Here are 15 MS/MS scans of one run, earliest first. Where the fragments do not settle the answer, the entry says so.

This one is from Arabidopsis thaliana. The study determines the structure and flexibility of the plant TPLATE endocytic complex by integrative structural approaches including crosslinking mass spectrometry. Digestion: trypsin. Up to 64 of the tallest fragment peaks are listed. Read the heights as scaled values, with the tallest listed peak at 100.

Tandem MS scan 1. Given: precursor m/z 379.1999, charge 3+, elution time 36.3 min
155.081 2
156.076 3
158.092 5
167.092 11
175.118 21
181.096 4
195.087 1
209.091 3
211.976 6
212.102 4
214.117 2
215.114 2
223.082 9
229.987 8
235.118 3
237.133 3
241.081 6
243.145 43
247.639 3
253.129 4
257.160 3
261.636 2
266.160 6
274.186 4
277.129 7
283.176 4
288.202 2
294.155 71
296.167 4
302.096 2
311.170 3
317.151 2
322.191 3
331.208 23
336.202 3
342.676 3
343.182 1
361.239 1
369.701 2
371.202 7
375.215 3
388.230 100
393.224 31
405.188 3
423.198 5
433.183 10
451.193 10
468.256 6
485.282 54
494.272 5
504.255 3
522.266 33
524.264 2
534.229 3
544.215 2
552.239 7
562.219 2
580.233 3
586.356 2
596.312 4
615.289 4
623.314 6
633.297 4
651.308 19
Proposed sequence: VH[+57.0215]VEEPGGVR (confidence 0.35) or [+57.0215]-VHVEEPGGVR (confidence 0.35)
Same sequence; the site is what is uncertain.
Annotated peaks (best match):
ion	m/z
internal PG	155.081
y1-NH3	158.092
y1	175.118
internal PGG	212.102
internal GGV	214.117
y5^2+	243.145
y2-NH3	257.160
b4^2+	261.636
a2	266.160
y2	274.186
b2	294.155
internal PGGV	311.170
b5-H2O^2+	317.151
y3	331.208
y4-NH3	371.202
b3-H2O	375.215
y4	388.230
b3	393.224
internal H[+57.0215]VE-H2O	405.188
internal H[+57.0215]VE	423.198
y5-NH3	468.256
y5	485.282
a4	494.272
b4-H2O	504.255
b4	522.266
internal H[+57.0215]VEE	552.239
y6-H2O	596.312
a5	623.314
b5-H2O	633.297
b5	651.308

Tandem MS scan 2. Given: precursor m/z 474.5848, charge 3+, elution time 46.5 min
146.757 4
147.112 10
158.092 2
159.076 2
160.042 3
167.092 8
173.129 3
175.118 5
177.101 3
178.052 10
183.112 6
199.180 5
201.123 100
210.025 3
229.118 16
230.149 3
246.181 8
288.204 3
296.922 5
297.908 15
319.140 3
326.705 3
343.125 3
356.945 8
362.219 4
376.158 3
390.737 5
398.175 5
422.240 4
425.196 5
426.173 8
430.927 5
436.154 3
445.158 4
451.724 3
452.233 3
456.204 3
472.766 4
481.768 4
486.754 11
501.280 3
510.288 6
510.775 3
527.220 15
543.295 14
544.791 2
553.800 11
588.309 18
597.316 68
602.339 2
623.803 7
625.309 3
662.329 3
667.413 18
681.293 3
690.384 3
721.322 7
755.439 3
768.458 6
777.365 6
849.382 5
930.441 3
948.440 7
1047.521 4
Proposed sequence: DLSSGH[+57.0215]TPGPAVVK (confidence 0.75)
Annotated peaks:
ion	m/z
y1	147.112
y3^2+	173.129
a2	201.123
b2	229.118
y2	246.181
internal PGPAV	422.240
internal SSGH[+57.0215]	426.173
y9-H2O^2+	472.766
y10-H2O^2+	501.280
y10^2+	510.288
y11-H2O^2+	544.791
y11^2+	553.800
y12-H2O^2+	588.309
y12^2+	597.316
y7	667.413
y8	768.458

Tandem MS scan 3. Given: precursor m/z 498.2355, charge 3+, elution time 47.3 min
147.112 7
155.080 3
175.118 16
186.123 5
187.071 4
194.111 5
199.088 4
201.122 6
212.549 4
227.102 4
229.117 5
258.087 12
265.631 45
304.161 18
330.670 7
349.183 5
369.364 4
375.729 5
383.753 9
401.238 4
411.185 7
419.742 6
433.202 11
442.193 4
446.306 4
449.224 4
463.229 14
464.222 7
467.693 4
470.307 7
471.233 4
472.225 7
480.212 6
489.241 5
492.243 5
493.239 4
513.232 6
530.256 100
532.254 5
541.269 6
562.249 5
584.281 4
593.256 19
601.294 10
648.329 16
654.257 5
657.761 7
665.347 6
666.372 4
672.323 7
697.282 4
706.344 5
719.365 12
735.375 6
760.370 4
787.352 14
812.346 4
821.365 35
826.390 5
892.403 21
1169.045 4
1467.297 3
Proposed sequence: [+57.0215]-KYDEIDAAPEER (confidence 0.75) or K[+57.0215]YDEIDAAPEER (confidence 0.10)
Same sequence; the site is what is uncertain.
Annotated peaks (best match):
ion	m/z
y1	175.118
b1	186.123
internal DA	187.071
internal ID-CO	201.122
internal PE	227.102
internal ID	229.117
y4^2+	265.631
y2	304.161
b2	349.183
b6^2+	411.185
y3	433.202
y4-NH3	513.232
y4	530.256
b4	593.256
y5	601.294
y6	672.323
b5	706.344
y7	787.352
b6	821.365
b7	892.403

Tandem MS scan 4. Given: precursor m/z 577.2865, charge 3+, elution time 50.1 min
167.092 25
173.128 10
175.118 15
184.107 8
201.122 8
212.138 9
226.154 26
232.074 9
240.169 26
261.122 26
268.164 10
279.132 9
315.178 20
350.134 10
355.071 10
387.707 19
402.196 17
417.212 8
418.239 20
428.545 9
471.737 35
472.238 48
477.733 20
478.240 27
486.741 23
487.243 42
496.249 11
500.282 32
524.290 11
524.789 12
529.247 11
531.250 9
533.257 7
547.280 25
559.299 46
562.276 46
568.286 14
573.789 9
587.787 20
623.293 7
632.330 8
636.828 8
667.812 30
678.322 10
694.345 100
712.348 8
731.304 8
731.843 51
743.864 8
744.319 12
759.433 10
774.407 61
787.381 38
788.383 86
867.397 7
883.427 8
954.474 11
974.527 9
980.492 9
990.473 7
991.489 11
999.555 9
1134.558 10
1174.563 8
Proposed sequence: [+57.0215]-VWDASDPKPVSASSAR (confidence 0.40)
Annotated peaks:
ion	m/z
y1	175.118
a2	315.178
y8^2+	387.707
y10^2+	500.282
y13^2+	636.828
y14^2+	694.345
b6	731.304
y8	774.407
y15^2+	787.381
y10	999.555
b10-H2O	1134.558

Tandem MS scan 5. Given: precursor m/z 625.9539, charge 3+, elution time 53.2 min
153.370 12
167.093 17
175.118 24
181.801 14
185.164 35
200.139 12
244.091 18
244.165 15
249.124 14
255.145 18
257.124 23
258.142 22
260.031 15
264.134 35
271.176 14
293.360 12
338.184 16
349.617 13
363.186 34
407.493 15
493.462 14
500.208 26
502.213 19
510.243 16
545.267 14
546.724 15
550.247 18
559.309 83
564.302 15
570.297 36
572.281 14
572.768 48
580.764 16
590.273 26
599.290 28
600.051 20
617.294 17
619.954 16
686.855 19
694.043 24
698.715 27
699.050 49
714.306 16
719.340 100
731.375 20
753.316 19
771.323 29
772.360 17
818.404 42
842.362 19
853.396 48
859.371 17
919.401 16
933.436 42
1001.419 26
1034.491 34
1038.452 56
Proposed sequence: [+57.0215]-AQNEVDGATDVC[+57.0215]PVSEK (confidence 0.70)
Annotated peaks:
ion	m/z
internal NE	244.091
b2	257.124
y2-H2O	258.142
y3	363.186
b4	500.208
y5	559.309
y11-H2O^2+	572.768
prec-H2O^3+	619.954
b6	714.306
y6	719.340
b7-H2O	753.316
b7	771.323
y7	818.404
b8	842.362
y8	933.436
y9	1034.491

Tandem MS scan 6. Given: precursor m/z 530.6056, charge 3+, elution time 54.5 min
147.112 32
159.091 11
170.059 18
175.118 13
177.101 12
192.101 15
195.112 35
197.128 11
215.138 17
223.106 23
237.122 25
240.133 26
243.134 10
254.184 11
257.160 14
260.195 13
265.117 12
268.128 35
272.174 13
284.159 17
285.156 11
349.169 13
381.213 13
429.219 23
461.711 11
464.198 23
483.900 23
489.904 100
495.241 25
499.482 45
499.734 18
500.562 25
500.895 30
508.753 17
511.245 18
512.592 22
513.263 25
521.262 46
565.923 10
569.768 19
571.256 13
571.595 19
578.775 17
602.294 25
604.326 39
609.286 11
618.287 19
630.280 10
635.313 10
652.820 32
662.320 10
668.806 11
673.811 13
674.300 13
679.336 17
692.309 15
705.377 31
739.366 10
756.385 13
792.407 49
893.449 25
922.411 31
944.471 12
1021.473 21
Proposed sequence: [+57.0215]-QVIDPSTSTSQEIK (confidence 0.65)
Annotated peaks:
ion	m/z
y1	147.112
a2	257.160
y2	260.195
b2-NH3	268.128
b2	285.156
b3-NH3	381.213
b4	513.263
y5	604.326
b6-H2O	679.336
y6	705.377
y7	792.407
y8	893.449

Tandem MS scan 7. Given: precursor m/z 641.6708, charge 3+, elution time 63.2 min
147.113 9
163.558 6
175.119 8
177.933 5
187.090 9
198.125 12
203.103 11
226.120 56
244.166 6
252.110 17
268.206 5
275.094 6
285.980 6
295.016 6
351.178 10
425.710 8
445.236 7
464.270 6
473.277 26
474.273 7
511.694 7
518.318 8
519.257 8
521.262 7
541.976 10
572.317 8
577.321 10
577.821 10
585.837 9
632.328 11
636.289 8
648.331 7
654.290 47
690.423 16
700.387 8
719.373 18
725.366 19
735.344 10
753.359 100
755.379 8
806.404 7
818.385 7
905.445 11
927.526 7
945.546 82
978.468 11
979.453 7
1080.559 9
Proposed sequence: GH[+57.0215]VTSDVPQPGTPAYIVK (confidence 0.30) or [+57.0215]-GHVTSDVPQPGTPAYIVK (confidence 0.10)
Same sequence; the site is what is uncertain.
Annotated peaks (best match):
ion	m/z
y1	147.113
internal PQ-CO	198.125
internal PQ	226.120
b2	252.110
b3	351.178
b8^2+	425.710
y9-H2O^2+	464.270
y9^2+	473.277
y11-NH3^2+	577.321
y11-NH3^2+ isotope	577.821
y11^2+	585.837
b6	654.290
y6	690.423
a7	725.366
b7-H2O	735.344
b7	753.359
y9	945.546
b9	978.468

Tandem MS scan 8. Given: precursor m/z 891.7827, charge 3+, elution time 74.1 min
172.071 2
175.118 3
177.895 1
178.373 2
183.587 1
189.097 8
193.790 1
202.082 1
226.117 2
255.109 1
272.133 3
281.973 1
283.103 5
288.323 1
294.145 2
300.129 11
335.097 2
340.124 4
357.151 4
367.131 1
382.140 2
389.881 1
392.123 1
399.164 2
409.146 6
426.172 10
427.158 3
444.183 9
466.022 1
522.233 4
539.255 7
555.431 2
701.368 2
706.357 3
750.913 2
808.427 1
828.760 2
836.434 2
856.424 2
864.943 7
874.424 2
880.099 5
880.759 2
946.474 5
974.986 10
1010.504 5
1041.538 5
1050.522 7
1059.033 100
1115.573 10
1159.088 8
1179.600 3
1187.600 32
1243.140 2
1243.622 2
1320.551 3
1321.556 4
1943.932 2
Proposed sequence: [+57.0215]-NQGSLPAGYGGNVGFRPGQGGNSGVLR (confidence 0.80)
Annotated peaks:
ion	m/z
b1	172.071
y1	175.118
internal NS	202.082
internal PAG	226.117
a2	272.133
b2-NH3	283.103
b2	300.129
b3-NH3	340.124
b3	357.151
b4-H2O	426.172
b4-NH3	427.158
b4	444.183
b5-H2O	539.255
y14^2+	701.368
y17^2+	836.434
y18^2+	864.943
y19^2+	946.474
y20^2+	974.986
y21^2+	1010.504
y11	1041.538
y22-NH3^2+	1050.522
y22^2+	1059.033
y23^2+	1115.573
y24^2+	1159.088
y25^2+	1187.600

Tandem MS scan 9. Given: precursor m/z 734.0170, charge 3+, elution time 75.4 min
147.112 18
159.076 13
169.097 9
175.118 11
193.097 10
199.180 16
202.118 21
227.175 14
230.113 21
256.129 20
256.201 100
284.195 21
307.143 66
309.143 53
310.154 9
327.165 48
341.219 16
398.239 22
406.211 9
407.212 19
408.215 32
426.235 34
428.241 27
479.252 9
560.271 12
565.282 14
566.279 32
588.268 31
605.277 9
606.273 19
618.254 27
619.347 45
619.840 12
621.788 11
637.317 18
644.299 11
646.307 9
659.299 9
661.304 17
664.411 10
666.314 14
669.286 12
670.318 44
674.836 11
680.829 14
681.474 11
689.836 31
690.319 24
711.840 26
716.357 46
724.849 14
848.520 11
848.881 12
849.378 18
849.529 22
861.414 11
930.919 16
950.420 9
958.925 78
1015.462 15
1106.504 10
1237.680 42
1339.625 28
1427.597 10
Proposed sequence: [+57.0215]-LLGYNQDPHEENIEALC[+57.0215]K (confidence 0.35)
Annotated peaks:
ion	m/z
y1	147.112
a2	256.201
b2	284.195
y2	307.143
b3	341.219
y10^2+	621.788
y11-H2O^2+	661.304
y11^2+	670.318
y6-NH3	716.357
y14^2+	848.881
y14^2+ isotope	849.378
b7	861.414
y16-NH3^2+	950.420
y16^2+	958.925
y17^2+	1015.462
y11	1339.625

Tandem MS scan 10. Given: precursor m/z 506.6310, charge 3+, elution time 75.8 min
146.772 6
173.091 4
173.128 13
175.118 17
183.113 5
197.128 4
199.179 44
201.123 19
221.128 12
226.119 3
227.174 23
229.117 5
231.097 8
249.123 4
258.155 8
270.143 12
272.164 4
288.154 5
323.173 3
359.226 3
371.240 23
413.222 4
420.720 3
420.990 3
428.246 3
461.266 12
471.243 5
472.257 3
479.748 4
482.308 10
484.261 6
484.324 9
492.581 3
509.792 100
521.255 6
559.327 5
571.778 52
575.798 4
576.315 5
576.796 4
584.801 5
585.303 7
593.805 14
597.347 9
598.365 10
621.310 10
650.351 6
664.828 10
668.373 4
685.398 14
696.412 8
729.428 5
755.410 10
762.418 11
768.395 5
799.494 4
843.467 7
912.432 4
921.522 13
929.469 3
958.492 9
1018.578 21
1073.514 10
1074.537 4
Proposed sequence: LSSLVPPQVLATHR (confidence 0.99)
Annotated peaks:
ion	m/z
a2	173.128
y1	175.118
b2-H2O	183.113
b2	201.123
b3-H2O	270.143
b3	288.154
internal PPQ	323.173
y3	413.222
y8^2+	461.266
y4	484.261
y9^2+	509.792
y10^2+	559.327
y5	597.347
y6	696.412
y9	1018.578

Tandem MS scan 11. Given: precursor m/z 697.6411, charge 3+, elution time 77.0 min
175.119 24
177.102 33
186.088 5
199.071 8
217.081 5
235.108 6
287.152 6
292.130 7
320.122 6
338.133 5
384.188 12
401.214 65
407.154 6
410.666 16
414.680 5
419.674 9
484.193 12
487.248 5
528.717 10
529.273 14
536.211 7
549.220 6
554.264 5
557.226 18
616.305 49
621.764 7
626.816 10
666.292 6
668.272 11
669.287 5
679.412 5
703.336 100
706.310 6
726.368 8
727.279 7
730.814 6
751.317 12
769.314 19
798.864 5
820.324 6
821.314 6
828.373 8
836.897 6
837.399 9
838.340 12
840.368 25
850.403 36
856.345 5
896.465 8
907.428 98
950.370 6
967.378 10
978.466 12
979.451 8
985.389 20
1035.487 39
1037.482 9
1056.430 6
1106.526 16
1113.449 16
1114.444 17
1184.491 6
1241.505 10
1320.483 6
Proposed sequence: FD[+57.0215]SFNTSEAGAGFSSQPER (confidence 0.40) or [+57.0215]-FDSFNTSEAGAGFSSQPER (confidence 0.25)
Same sequence; the site is what is uncertain.
Annotated peaks (best match):
ion	m/z
y1	175.119
internal GAG	186.088
internal SE-H2O	199.071
internal SE	217.081
internal SF	235.108
a2	292.130
b2	320.122
y3-NH3	384.188
y3	401.214
b3	407.154
y4	529.273
b4-H2O	536.211
y5	616.305
b5	668.272
y6	703.336
b6	769.314
b7-H2O	838.340
y7	850.403
b7	856.345
y8	907.428
b8-H2O	967.378
y9	978.466
b8	985.389
y10	1035.487
b9	1056.430
y11	1106.526
b10	1113.449
b10 isotope	1114.444
b11	1184.491
b12	1241.505

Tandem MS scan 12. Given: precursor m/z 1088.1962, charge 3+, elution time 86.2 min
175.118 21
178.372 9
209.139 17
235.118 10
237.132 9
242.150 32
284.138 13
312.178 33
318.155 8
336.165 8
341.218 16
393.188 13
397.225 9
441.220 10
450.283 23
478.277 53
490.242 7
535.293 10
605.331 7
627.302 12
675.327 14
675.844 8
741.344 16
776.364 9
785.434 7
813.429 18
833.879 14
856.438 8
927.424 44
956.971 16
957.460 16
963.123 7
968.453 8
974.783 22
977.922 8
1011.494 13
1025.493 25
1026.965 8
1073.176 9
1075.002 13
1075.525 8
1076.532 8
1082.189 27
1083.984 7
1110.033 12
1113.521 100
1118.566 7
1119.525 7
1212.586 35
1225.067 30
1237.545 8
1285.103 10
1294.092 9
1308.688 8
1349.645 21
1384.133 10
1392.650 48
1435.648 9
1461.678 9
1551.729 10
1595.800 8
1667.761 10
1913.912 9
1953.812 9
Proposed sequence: IQVHPTHPWLVTADDSDHVSVWNWEHR at M+1 (confidence 0.99)
Annotated peaks:
ion	m/z
y1	175.118
internal HP	235.118
b2	242.150
internal PW	284.138
y2	312.178
internal HPT-H2O	318.155
internal HPT	336.165
b3	341.218
internal PWL	397.225
y3	441.220
a4	450.283
b4	478.277
b10^2+	605.331
y4	627.302
y10^2+	675.327
y5	741.344
y12^2+	776.364
b7	813.429
y13^2+	833.879
y6	927.424
b17^2+	956.971
b18^2+	1025.493
y17^2+	1026.965
y18-NH3^2+	1075.002
prec-NH3^3+	1082.189
b20-NH3^2+	1110.033
y8	1113.521
y9	1212.586
y20^2+	1225.067
y21-NH3^2+	1285.103
y10	1349.645
y23-NH3^2+	1384.133
y23^2+	1392.650
y12	1551.729

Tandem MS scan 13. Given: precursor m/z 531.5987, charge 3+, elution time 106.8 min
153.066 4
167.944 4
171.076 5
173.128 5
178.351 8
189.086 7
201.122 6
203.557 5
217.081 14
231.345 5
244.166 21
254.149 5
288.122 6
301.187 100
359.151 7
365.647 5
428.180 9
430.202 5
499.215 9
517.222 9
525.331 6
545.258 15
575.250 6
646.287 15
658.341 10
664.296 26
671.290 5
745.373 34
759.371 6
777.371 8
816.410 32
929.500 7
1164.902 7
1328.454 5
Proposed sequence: TDAASAFLASLE[+57.0215]DPK (confidence 0.45) or TDAASAFLASLED[+57.0215]PK (confidence 0.25) or TDAASAFLASLEDPK[+57.0215] (confidence 0.05)
Same sequence; the site is what is uncertain.
Annotated peaks (best match):
ion	m/z
internal SL-CO	173.128
a2	189.086
internal SL	201.122
b2	217.081
y2	244.166
b3	288.122
b4	359.151
b5-H2O	428.180
b6-H2O	499.215
b6	517.222
y4	545.258
b7-H2O	646.287
y5	658.341
b7	664.296
y6	745.373
b8-H2O	759.371
b8	777.371
y7	816.410
y8	929.500

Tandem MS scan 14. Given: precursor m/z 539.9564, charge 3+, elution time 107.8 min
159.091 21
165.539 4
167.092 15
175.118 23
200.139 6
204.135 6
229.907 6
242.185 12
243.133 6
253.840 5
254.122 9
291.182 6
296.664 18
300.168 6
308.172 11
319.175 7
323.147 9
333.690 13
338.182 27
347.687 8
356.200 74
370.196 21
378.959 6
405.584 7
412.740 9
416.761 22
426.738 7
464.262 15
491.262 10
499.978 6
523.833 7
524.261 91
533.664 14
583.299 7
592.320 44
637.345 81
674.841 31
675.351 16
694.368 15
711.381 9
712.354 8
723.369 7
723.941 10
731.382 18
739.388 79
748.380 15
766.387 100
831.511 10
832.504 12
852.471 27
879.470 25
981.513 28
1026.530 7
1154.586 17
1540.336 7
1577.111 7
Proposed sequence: unknown

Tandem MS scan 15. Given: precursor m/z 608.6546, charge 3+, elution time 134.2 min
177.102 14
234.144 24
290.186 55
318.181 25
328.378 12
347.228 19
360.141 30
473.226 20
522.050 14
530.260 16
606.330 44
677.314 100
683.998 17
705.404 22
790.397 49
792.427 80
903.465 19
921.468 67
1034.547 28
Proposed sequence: [+57.0215]-FITEEILESVC[+57.0215]VLSK (confidence 0.70)
Annotated peaks:
ion	m/z
a1	177.102
y2	234.144
a2	290.186
b2	318.181
y3	347.228
internal TEE	360.141
internal ITEE	473.226
b4-H2O	530.260
y5	606.330
b5	677.314
b6	790.397
y7	792.427
y8	921.468
y9	1034.547